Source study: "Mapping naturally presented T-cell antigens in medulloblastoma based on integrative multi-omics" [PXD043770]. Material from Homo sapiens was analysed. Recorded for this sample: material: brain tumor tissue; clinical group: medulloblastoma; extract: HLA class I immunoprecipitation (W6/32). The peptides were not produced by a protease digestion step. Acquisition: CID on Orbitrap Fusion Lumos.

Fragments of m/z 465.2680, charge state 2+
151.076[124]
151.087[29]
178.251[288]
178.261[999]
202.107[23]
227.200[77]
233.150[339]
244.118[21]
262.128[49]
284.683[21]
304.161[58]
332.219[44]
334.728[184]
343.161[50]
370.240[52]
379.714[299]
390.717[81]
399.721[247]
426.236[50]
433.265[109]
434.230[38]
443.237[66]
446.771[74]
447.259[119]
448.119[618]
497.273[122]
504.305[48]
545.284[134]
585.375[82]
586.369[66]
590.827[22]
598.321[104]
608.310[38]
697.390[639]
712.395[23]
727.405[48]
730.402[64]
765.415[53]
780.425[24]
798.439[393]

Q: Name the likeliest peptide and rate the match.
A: KAPEATVTL (prob. 99%)

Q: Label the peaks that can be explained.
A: 233.150 = y2 +TL, 332.219 = y3 +V, 433.265 = y4 +T, 504.305 = y5 +A, 730.402 = y7 +PE, 426.236 = b4, 497.273 = b5 +A, 598.321 = b6 +T, 697.390 = b7 +V, 798.439 = b8 +T, 399.721 = b8²⁺, 712.395 = y7-H2O, 780.425 = b8-H2O, 390.717 = b8-H2O²⁺